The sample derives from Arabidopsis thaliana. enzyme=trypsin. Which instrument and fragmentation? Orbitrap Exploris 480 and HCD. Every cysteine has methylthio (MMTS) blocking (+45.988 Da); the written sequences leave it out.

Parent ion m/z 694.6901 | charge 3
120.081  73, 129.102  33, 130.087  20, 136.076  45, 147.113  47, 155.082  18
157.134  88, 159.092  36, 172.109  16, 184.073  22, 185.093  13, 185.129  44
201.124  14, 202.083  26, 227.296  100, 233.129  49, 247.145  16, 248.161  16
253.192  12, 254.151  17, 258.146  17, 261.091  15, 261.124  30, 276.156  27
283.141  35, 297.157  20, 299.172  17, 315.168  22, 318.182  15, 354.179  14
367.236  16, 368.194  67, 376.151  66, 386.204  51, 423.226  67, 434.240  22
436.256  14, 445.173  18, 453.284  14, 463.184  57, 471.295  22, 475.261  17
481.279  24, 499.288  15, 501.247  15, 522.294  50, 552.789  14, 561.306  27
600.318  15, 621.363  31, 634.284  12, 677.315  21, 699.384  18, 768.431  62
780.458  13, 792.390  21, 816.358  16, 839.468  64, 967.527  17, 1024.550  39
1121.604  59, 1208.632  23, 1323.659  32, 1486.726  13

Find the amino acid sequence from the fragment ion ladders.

Charge 3+ and m/z 694.6901 put the neutral mass of the precursor at 2081.048 Da.

For the y series, read from the C-terminus and start from water plus a proton (19.018):
y1 147.113: +128.095 = K
y2 276.156: +129.043 = E
y3 423.226: +147.070 = F
y4 522.294: +99.068 = V
y5 621.363: +99.069 = V
y6 768.431: +147.068 = F
y7 839.468: +71.037 = A
y8 967.527: +128.059 = Q
y9 1024.550: +57.023 = G
y10 1121.604: +97.054 = P
y11 1208.632: +87.028 = S
y12 1323.659: +115.027 = D
y13 1486.726: +163.067 = Y
Last y -> MH+ (whole peptide): 595.33 = a gap (residues unknown)

b series, reading in from the N-terminus, initial value a proton (1.007):
b2 185.129: +184.122 = tentatively A + L/I, order unknown
b3 299.172: +114.043 = N
b4 386.204: +87.032 = S
b5 499.288: +113.084 = L/I

From b 499.288, y 1486.726 and the neutral mass: 97.05 = P

What the steps support is (184.122 Da)NSLPYDSPGQAFVVFEK; they leave the rest open. Leu and Ile weigh the same, so both are written L.

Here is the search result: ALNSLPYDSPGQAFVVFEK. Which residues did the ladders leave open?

AL weighs 184.121, for the gap of 184.122.
The whole peptide comes to 2081.047 Da, against 2081.048 measured.

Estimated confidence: very high, 99%
Marked peaks: 147.113 = y1, 276.156 = y2, 423.226 = y3, 522.294 = y4, 621.363 = y5, 768.431 = y6, 839.468 = y7, 967.527 = y8, 1024.550 = y9, 1121.604 = y10, 561.306 = y10²⁺, 1208.632 = y11, 1323.659 = y12, 1486.726 = y13, 792.390 = y14²⁺, 185.129 = b2, 299.172 = b3, 386.204 = b4, 499.288 = b5, 129.102 = y1-H2O, 130.087 = y1-NH3, 258.146 = y2-H2O, 475.261 = y8-H2O²⁺, 552.789 = y10-NH3²⁺, 368.194 = b4-H2O, 481.279 = b5-H2O, 157.134 = a2, 471.295 = a5, 155.082 = int(PG), 184.073 = int(NS-H2O), 185.093 = int(SP), 201.124 = int(SL), 202.083 = int(NS), 233.129 = int(PY-CO), 247.145 = int(FV), 261.124 = int(PY), 283.141 = int(PGQ), 297.157 = int(LNS-H2O), 315.168 = int(LNS), 318.182 = int(AFV), 354.179 = int(PGQA), 376.151 = int(PYD), 463.184 = int(PYDS), 501.247 = int(PGQAF), 600.318 = int(PGQAFV), 120.081 = imm. F, 136.076 = imm. Y